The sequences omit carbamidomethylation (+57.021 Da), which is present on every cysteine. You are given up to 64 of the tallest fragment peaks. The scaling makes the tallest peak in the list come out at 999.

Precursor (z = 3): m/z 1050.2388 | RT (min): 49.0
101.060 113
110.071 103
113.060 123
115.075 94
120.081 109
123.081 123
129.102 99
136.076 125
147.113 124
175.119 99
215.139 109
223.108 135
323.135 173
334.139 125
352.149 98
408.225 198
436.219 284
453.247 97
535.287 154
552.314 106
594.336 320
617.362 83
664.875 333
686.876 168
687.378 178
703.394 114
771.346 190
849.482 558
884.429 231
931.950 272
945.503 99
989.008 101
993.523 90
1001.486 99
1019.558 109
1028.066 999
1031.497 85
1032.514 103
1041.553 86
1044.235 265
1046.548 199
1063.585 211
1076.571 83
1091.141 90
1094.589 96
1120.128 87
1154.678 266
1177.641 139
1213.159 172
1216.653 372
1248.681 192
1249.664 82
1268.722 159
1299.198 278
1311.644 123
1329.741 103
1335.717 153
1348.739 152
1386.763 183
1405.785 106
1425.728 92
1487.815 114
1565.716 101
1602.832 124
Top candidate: QGPGLVTAADIAPPAGVEVHNPDLVLATLNAK 90%
Mods: none
Calculated monoisotopic mass: 3147.6928 Da
Bond coverage: 14 of 31
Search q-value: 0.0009
Residues whose order the peaks leave open: Q1-L5, P13-V19, D23-L26, A27-A31
Peaks accounted for:
147.113: y1
617.362: y6
1154.678: y11
1268.722: y12
1405.785: y13
703.394: y13^2
1028.066: y20^2
1063.585: y21^2
1120.128: y22^2
1177.641: y23^2
1213.159: y24^2
1248.681: y25^2
1299.198: y26^2
1348.739: y27^2
453.247: b5
552.314: b6
1094.589: b12
1046.548: b22^2
129.102: y1-H2O
1487.815: y14-NH3
1019.558: y20-NH3^2
323.135: b4-NH3
436.219: b5-NH3
535.287: b6-NH3
1076.571: b12-H2O
989.008: b21-H2O^2
1044.235: parent-H2O^3
215.139: internal TL
110.071: H immonium

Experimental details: Peptides were generated by digestion with trypsin. Note that the data were acquired on Orbitrap Exploris 480 with HCD fragmentation.